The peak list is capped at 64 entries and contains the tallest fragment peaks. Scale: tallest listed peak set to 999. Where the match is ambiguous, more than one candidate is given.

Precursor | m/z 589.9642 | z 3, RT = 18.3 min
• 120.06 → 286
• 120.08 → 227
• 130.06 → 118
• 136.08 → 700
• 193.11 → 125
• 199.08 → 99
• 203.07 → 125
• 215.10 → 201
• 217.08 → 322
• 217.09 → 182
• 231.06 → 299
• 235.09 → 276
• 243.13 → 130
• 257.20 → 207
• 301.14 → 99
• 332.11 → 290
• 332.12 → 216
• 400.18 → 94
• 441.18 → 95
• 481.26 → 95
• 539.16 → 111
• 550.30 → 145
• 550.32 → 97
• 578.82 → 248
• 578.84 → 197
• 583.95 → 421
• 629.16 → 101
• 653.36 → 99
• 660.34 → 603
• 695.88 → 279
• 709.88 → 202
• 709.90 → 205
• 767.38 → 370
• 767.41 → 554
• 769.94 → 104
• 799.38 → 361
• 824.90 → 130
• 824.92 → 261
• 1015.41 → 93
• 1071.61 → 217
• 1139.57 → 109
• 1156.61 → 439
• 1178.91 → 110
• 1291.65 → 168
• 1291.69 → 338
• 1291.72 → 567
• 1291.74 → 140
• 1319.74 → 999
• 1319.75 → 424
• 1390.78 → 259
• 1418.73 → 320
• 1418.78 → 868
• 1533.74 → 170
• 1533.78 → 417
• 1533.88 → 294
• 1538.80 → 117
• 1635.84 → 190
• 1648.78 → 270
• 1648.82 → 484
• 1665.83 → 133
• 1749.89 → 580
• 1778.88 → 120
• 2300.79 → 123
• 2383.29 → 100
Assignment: GRGEPRFISVGYVDDT
Certainty: near certain
Precursor error: +6.8 ppm | Backbone bonds with an ion: 9 of 15 | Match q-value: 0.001 | Precursor neutral mass: 1766.871 Da | Order not fixed by the main ion series: G1-G3, P5-R6, F7-V10
Peaks accounted for: y1+ = 120.06 | b3++ = 136.08 | y2-H2O+ = 217.08 | y2+ = 235.09 | y3-H2O+ = 332.11 | b4+ = 400.18 | b10++ = 550.30 | b11++ = 578.82 | parent-H2O+++ = 583.95 | b6+ = 653.36 | b12++ = 660.34 | b13++ = 709.88 | b14++ = 767.38 | b15++ = 824.90 | b11-NH3+ = 1139.57 | b11+ = 1156.61 | b13+ = 1418.78 | b14+ = 1533.78 | b15+ = 1648.82

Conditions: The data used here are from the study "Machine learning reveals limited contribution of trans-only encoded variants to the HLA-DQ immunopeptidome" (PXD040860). The biological material was derived from Homo sapiens. Recorded for this sample: run type: fraction series; strain: IHW09023; material: HLA-homozygous B lymphoblastoid cells; medium: RPMI with 15% fetal bovine serum and sodium pyruvate; extract: HLA-DQ-bound peptides (SPVL3 antibody affinity eluate); fraction: RP-HPLC fraction 22. The peptides under study were measured in the absence of a protease digestion step. Note that the instrument was TripleTOF 5600.